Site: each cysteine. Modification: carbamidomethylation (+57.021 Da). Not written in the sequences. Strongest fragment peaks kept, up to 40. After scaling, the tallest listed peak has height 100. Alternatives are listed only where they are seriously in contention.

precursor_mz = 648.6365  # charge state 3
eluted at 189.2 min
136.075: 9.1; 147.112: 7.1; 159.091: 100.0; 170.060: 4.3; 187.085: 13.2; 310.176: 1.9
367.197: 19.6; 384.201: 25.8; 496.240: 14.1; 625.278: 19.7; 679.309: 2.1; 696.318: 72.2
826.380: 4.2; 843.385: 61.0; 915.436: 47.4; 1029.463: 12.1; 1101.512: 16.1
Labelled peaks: imm. Y = 136.075; y1 = 147.112; imm. W = 159.091; y2 = 310.176; y3 = 367.197; b3 = 384.201; y4 = 496.240; y5 = 625.278; y6 = 696.318; b7-H2O = 826.380; y7 = 843.385; b8 = 915.436; y8 = 1029.463; b9 = 1101.512
Assignment: FVHPDTFAWFAEEGYK, probability 99%
Modified residues: none
Elemental formula: C95H122N20O25
Monoisotopic mass: 1942.8890 Da
Precursor error: -0.7 ppm
Intensity explained: 95%
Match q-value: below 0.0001
Protein: Lipoyl synthase (lipA, Q88DM5)
Protein positions: 294-309
Organism: Pseudomonas putida
Order taken from the database: F1-H3, P4-A8

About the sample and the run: The sample was obtained from Pseudomonas putida KT2440. Experimental condition: strain: PaW85 (KT2440 isogenic); material: whole cells; genotype: rluA deletion; medium: M9 glucose + casamino acids; time: mid-log phase. Proteins were cut into peptides with trypsin. Spectra from LTQ Orbitrap XL.